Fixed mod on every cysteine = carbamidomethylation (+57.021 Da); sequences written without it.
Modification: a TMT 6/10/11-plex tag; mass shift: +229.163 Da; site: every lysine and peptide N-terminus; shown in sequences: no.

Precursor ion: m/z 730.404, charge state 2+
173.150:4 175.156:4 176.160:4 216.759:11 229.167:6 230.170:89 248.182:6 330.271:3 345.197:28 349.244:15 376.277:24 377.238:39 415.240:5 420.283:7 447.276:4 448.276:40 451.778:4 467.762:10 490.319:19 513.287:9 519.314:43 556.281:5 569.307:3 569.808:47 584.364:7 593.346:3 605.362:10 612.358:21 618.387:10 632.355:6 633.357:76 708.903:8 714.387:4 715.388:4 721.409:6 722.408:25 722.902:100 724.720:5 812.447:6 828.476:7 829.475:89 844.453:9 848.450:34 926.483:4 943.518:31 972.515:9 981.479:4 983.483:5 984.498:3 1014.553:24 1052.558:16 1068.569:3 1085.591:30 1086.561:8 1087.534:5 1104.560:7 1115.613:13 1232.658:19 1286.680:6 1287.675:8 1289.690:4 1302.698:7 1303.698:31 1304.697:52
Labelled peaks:
y(1) +K	376.277
y(6)	848.450
y(9) +PAV	1115.613
b(1) +D	345.197
b(3) +PA	513.287
b(4) +V	612.358
a(4)	584.364
whole tag	230.170
Call: DPAVPTGGCK (0.90)
Formula: C57[13C]8H108N14[15N]2O19S
Calculated monoisotopic mass: 1458.7906 Da
Bonds covered: 4 of 9
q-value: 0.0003
From protein: Aldehyde dehydrogenase family 16 member A1 (Aldh16a1, Q3T1L0)
Measured neutral mass: 1458.793 Da
Order not shown by the fragments: P2-A3, P5-C9

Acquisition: Origin (species): Rattus norvegicus. The sample: material: adenohypophysis; multiplexed conditions: negative control and GnRH (gonadorelin) treated. The peptides result from digestion with trypsin. Note that the data were acquired on Q Exactive HF with HCD fragmentation.